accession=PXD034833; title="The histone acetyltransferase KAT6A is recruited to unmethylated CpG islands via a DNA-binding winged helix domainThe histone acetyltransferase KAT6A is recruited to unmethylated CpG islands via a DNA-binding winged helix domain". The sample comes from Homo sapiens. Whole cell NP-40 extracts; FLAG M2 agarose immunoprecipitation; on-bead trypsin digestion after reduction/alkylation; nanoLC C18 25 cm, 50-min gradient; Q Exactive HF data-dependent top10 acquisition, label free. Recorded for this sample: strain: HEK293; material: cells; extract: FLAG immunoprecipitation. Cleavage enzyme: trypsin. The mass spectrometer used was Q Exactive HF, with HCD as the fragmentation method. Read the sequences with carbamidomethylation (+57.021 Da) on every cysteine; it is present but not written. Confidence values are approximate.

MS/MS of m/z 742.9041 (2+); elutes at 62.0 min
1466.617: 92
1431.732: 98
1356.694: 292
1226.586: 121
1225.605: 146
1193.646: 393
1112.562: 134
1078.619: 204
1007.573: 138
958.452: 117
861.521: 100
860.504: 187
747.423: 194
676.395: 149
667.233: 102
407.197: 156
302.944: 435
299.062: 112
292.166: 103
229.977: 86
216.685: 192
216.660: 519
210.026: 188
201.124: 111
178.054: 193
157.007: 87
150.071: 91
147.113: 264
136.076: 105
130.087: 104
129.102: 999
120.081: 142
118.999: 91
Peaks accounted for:
- immonium F, 120.081
- y1-H2O, 129.102
- y1-NH3, 130.087
- immonium Y, 136.076
- y1, 147.113
- b2, 292.166
- b3, 407.197
- y6, 676.395
- y7, 747.423
- y8, 860.504
- y9, 1007.573
- y10, 1078.619
- y11, 1193.646
- b11, 1225.605
- y12, 1356.694
Proposed sequence: KYDAFLASESLIK
Estimated confidence: 99%
Other contenders: n/a
Formula: C69H109N15O21; Theoretical neutral mass: 1483.7922 Da; Intensity explained: 55%; Backbone bonds with an ion: 9 of 12; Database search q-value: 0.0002; Protein's organism: Homo sapiens; Neutral mass: 1483.794 Da